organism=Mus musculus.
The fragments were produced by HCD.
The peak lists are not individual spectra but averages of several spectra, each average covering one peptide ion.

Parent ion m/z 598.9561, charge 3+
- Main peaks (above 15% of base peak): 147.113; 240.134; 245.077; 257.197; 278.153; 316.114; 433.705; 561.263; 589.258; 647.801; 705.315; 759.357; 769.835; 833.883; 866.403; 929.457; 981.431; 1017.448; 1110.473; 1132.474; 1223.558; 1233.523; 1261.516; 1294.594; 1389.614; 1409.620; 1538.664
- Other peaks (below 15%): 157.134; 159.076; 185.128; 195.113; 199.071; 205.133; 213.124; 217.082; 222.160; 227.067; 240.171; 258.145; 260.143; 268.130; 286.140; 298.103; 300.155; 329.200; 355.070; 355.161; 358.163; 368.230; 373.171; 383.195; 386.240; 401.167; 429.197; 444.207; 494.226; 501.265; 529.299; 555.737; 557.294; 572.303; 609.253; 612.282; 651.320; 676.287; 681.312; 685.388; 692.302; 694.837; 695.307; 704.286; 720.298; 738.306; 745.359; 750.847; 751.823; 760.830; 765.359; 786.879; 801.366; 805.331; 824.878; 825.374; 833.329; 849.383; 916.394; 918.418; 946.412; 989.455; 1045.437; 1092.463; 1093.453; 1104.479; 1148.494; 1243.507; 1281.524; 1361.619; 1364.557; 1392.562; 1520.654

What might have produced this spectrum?
KKEDALEDTRDSEMK, high

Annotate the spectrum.
* 147.113 = y1 +K
* 278.153 = y2 +M
* 494.226 = y4 +SE
* 609.253 = y5 +D
* 765.359 = y6 +R
* 866.403 = y7 +T
* 433.705 = y7^2+
* 981.431 = y8 +D
* 1110.473 = y9 +E
* 555.737 = y9^2+
* 1223.558 = y10 +L
* 612.282 = y10^2+
* 1294.594 = y11 +A
* 647.801 = y11^2+
* 1409.620 = y12 +D
* 705.315 = y12^2+
* 1538.664 = y13 +E
* 769.835 = y13^2+
* 833.883 = y14^2+ +K
* 257.197 = b2 +KK
* 386.240 = b3 +E
* 501.265 = b4 +D
* 572.303 = b5 +A
* 685.388 = b6 +L
* 929.457 = b8 +ED
* 651.320 = b11^2+ +TRD
* 694.837 = b12^2+ +S
* 759.357 = b13^2+ +E
* 824.878 = b14^2+ +M
* 260.143 = y2-H2O
* 849.383 = y7-NH3
* 1092.463 = y9-H2O
* 1093.453 = y9-NH3
* 1520.654 = y13-H2O
* 760.830 = y13-H2O^2+
* 825.374 = y14-NH3^2+
* 240.171 = b2-NH3
* 368.230 = b3-H2O
* 750.847 = b13-NH3^2+
* 157.134 = AL-CO internal
* 185.128 = AL internal
* 199.071 = DT-H2O internal
* 217.082 = DT internal
* 227.067 = ED-H2O internal
* 240.134 = KE-H2O internal
* 245.077 = ED internal
* 258.145 = KE internal
* 298.103 = EDA-H2O internal
* 300.155 = DAL internal
* 316.114 = EDA internal
* 355.161 = KED-H2O internal
* 358.163 = LED internal
* 373.171 = KED internal
* 429.197 = EDAL internal
* 444.207 = KEDA internal

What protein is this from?
Clusterin (Clu, Q06890), residues 79 to 93.

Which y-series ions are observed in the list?
y1, y2, y4, y5, y6, y7, y8, y9, y10, y11, y12, y13 and y14.